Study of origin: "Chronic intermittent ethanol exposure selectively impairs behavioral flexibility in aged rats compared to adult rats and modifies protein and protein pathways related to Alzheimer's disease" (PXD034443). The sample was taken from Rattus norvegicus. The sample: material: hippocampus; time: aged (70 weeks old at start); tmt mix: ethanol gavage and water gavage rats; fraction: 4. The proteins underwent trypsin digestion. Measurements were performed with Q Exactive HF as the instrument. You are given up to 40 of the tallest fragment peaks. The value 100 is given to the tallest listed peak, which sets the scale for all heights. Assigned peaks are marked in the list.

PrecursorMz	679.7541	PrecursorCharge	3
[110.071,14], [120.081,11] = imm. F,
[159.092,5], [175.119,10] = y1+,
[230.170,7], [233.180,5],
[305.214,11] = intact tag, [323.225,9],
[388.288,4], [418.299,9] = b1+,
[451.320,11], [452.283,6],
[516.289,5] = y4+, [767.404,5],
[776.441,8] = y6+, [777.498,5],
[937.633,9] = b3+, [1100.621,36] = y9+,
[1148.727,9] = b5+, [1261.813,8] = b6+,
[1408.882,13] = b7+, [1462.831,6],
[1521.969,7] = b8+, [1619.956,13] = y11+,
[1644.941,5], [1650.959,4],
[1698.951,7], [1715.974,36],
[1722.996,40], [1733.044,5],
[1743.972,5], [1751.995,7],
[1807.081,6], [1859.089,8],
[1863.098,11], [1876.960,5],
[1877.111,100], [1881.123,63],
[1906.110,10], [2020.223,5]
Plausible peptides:
1. (tmtpro)-LSK(tmtpro)PNIFILNNR - 0.99
PTMs: a TMTpro tag on the N-terminus and a TMTpro tag on K3
Chemical formula: C81[13C]14H159N21[15N]4O23
Calculated monoisotopic mass: 2036.2392 Da
Precursor mass error: +0.6 ppm
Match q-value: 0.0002
Protein: Mitofusin-1 (Mfn1, Q8R4Z9)
Precursor neutral mass: 2036.240 Da
Order taken from the database: S2-K3, P4-N5, L9-N11